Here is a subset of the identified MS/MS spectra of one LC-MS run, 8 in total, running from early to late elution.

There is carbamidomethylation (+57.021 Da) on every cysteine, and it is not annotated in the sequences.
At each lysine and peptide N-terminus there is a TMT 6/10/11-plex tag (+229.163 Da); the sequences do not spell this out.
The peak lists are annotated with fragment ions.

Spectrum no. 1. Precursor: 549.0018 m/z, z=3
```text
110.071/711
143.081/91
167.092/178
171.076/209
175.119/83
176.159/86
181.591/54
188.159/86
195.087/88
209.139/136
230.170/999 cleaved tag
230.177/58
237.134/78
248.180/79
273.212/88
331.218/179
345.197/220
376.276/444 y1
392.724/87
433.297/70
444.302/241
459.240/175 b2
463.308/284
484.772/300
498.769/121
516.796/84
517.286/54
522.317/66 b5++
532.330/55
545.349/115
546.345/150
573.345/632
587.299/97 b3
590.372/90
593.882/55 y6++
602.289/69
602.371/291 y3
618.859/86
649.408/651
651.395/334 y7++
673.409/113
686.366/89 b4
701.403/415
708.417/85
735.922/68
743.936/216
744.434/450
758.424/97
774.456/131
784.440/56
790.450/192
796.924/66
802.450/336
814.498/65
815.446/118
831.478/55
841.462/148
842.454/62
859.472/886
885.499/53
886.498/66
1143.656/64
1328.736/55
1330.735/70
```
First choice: NDQVKPEK
Estimated probability: 0.90
Probable second peptide in the scan: TLEQTGHVSSK, 3+, precursor 548.98. Ions: b2 444.302, y2 463.308, b3 573.345, y4 649.408, b4 701.403, b5 802.450, b6 859.472

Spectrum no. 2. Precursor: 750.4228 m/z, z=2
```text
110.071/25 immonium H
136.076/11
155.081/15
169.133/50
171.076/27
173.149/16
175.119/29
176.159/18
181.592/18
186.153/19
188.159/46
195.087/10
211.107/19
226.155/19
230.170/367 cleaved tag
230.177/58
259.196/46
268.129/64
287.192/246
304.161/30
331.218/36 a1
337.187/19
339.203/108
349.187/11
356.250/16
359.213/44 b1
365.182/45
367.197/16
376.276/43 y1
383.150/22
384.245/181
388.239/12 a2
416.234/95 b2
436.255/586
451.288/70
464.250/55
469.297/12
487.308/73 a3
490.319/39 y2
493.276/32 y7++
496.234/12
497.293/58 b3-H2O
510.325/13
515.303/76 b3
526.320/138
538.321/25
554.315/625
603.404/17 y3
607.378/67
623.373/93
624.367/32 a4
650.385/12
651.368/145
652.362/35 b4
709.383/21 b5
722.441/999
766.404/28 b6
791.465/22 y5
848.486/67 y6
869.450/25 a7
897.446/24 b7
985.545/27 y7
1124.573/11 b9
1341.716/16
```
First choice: EGVHGGMINK
Estimated probability: 0.90

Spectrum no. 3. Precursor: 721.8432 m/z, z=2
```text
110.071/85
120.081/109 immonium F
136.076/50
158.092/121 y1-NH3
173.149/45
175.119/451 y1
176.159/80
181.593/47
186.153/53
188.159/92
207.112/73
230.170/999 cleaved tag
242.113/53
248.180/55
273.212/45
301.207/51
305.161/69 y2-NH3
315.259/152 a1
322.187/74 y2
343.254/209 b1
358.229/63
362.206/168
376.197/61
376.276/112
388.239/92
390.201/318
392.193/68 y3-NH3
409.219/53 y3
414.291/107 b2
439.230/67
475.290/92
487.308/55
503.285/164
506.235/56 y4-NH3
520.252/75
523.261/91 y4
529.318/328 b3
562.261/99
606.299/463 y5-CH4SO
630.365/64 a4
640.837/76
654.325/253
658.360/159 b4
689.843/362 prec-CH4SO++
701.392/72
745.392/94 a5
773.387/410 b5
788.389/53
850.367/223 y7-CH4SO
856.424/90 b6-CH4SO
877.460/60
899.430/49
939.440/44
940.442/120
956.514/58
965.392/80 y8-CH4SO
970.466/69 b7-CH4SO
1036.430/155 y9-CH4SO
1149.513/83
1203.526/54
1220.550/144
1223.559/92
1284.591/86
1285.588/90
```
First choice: LADEDM[+15.9949]NSFR
Estimated probability: 0.99

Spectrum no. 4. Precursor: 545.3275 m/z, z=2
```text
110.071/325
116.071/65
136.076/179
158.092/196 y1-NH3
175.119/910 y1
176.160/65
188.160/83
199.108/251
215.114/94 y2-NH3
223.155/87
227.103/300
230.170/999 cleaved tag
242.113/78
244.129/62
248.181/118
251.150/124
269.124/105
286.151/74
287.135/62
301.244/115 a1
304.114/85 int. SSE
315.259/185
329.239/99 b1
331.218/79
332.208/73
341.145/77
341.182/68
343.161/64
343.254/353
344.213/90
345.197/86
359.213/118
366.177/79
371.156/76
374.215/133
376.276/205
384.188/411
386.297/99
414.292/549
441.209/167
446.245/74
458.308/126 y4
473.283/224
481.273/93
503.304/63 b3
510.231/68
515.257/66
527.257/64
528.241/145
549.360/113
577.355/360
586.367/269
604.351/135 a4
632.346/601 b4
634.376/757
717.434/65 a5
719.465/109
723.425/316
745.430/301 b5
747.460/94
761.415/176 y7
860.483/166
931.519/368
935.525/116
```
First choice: VSSELLGR
Estimated probability: 0.99
Probable second peptide in the scan: LAYGITPENEHHLVAQR, 4+, precursor 545.05. Ions: y3 374.215, b2 414.292, y4 473.283, b3 577.355, y5 586.367, b4 634.376, y6 723.425, b5 747.460, y7 860.483

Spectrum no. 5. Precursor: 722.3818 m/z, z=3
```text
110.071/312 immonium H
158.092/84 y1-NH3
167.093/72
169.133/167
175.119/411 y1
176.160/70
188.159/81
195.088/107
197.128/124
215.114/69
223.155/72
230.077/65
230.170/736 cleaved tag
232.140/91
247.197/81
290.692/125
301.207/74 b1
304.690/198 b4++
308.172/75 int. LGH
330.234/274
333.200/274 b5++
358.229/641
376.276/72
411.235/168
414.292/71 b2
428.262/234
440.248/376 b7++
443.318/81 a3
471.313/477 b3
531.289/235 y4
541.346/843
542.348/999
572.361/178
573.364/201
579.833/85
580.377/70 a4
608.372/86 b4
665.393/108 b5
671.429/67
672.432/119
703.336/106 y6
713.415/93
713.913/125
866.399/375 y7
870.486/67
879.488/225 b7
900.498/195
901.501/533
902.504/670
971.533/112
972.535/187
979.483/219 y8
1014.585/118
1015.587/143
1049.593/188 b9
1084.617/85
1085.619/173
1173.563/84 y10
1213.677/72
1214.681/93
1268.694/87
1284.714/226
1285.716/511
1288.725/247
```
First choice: ALGHGVDLGHIYGDNLER
Estimated probability: 0.99

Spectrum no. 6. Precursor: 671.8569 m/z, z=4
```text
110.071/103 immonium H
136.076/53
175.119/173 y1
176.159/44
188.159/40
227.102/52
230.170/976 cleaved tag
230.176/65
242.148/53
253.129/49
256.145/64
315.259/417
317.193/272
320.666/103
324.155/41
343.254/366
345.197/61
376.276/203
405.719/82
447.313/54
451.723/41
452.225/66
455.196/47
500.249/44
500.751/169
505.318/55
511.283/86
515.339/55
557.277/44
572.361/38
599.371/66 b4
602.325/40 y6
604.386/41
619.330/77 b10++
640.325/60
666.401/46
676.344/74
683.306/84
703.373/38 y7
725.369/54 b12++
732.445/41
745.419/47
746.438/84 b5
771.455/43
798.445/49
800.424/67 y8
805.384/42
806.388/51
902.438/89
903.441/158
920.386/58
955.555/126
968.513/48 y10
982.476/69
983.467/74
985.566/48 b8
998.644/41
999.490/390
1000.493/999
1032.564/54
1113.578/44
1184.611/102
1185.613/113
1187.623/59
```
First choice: NLAAFPAAHDPDPAVPAPTATPSAR
Estimated probability: 0.85
Probable second peptide in the scan: IPPEMIDAAR, 2+, precursor 671.37. Ions: y3 317.193, b4 666.401, y6 676.344, y7 805.384, y8 902.438, y9 999.490

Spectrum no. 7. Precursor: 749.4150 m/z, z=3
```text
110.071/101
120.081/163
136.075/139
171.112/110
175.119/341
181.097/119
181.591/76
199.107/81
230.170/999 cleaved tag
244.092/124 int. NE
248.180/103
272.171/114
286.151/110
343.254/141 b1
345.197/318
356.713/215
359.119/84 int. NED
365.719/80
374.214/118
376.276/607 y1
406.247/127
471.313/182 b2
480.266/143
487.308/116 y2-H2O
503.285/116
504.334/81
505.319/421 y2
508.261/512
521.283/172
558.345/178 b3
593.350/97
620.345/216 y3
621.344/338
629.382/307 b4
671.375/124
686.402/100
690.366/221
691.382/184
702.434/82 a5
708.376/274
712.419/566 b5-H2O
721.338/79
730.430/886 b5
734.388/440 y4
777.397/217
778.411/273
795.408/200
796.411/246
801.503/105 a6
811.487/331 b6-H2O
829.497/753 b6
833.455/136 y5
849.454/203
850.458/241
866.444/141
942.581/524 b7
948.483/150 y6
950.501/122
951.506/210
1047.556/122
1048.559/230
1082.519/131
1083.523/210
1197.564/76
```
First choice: IQSATVLLNEDVNDEK
Estimated probability: 0.99
Probable second peptide in the scan: DYLSSATDNPTASGLFAQR, 3+, precursor 748.38. Ions: y1 175.119, y3 374.214, b2 508.261, y4 521.283, b3 621.344, b4 708.376, b5 795.408, y8 849.454, b6 866.444, y9 950.501, y10 1047.556, b8 1082.519

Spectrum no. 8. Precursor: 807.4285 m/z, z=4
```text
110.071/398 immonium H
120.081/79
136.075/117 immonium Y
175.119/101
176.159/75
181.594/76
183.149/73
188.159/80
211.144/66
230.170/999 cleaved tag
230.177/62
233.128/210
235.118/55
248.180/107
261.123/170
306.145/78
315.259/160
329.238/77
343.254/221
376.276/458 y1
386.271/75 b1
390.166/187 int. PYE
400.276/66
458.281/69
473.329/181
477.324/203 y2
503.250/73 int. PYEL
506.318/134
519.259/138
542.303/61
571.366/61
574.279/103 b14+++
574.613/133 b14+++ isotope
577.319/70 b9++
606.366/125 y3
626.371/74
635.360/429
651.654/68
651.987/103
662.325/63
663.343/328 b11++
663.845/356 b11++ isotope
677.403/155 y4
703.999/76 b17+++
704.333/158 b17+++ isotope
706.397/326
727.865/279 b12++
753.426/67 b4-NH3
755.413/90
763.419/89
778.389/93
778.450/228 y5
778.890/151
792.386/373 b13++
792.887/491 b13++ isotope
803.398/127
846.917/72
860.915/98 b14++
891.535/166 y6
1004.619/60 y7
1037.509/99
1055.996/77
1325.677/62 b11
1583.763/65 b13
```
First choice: RPWTPGSAAGDEEHPYELLLTAETK
Estimated probability: 0.99

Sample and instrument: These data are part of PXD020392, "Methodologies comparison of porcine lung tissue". Sample species: Sus scrofa domesticus. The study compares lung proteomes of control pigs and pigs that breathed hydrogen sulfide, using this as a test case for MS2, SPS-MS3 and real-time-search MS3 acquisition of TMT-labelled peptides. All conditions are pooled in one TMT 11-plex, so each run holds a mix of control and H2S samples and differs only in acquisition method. Experimental condition: material: lung tissue; tmt mix: control and hydrogen sulfide inhalation lung samples; fraction: fraction 4. The digest was prepared with trypsin. Acquired on Orbitrap Fusion Lumos with HCD.